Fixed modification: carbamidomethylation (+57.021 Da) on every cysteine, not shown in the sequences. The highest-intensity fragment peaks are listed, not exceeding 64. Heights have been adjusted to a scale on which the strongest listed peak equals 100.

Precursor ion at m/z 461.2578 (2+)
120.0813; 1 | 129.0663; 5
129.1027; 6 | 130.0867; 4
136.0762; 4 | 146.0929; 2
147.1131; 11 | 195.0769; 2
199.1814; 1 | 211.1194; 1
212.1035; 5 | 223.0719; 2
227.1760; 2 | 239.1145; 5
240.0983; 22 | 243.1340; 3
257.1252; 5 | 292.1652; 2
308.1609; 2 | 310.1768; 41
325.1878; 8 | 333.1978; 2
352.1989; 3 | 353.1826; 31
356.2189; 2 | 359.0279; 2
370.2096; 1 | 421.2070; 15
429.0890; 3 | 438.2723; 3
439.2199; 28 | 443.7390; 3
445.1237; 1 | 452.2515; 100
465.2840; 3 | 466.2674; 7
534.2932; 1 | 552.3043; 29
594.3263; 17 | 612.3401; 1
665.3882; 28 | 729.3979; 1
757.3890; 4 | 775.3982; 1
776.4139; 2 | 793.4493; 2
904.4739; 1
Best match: QQLLEYK - confident, 99%
Modified residues: none
Molecular formula: C42H68N10O13
Calculated mass: 920.4967 Da
Precursor error: +4.7 ppm
Matched intensity: 90%
Backbone bonds with an ion: 6 of 6
Observed mass: 920.501 Da
Order taken from the database: none
Explained peaks:
120.0813; 1 none | 129.0663; 5 none
129.1027; 6 y1-H2O+ | 130.0867; 4 y1-NH3+
136.0762; 4 imm Y | 146.0929; 2 none
147.1131; 11 y1+ | 195.0769; 2 none
199.1814; 1 internal LL-CO | 211.1194; 1 none
212.1035; 5 none | 223.0719; 2 none
227.1760; 2 internal LL | 239.1145; 5 b2-H2O+
240.0983; 22 b2-NH3+ | 243.1340; 3 internal LE
257.1252; 5 b2+ | 292.1652; 2 y2-H2O+
308.1609; 2 none | 310.1768; 41 y2+
325.1878; 8 none | 333.1978; 2 y5++
352.1989; 3 b3-H2O+ | 353.1826; 31 b3-NH3+
356.2189; 2 internal LLE | 359.0279; 2 none
370.2096; 1 b3+ | 421.2070; 15 y3-H2O+
429.0890; 3 none | 438.2723; 3 none
439.2199; 28 y3+ | 443.7390; 3 none
445.1237; 1 none | 452.2515; 100 parent-H2O++
465.2840; 3 b4-H2O+ | 466.2674; 7 b4-NH3+
534.2932; 1 y4-H2O+ | 552.3043; 29 y4+
594.3263; 17 b5-H2O+ | 612.3401; 1 b5+
665.3882; 28 y5+ | 729.3979; 1 none
757.3890; 4 b6-H2O+ | 775.3982; 1 b6+
776.4139; 2 y6-NH3+ | 793.4493; 2 y6+
904.4739; 1 none

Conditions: The sample comes from Homo sapiens. Digest: trypsin. The experiment used HCD for fragmentation.